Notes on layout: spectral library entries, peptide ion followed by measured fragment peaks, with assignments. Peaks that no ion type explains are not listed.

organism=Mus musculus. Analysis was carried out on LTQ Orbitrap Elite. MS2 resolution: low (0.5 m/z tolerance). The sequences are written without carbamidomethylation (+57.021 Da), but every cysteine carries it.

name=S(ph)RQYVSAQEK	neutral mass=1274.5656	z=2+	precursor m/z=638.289
idx          M/Z          RA           annotation
1            258.1        372          y2-H2O+
2            276.1        218          y2+
3            386.2        184          y3-H2O+
4            387.1        214          y3-NH3+
5            475.2        339          y4+
6            516.3        229          b9-H3PO4++
7            517.2        406          b4-H3PO4+
8            555.0        946          y9++
9            562.2        903          y5+
10           616.2        834          b5-H3PO4+
11           617.2        299          b5-H3PO4+ iso1
12           661.3        276          y6+
13           703.3        462          b6-H3PO4+
14           774.3        759          b7-H3PO4+
15           775.3        353          b7-H3PO4+ iso1
16           824.3        236          y7+
17           902.4        999          b8-H3PO4+
18           903.3        478          b8-H3PO4+ iso1
19           952.4        237          y8+
20           1031.4       913          b9-H3PO4+
21           1032.4       531          b9-H3PO4+ iso1
$$$$
Assignment confidence: near certain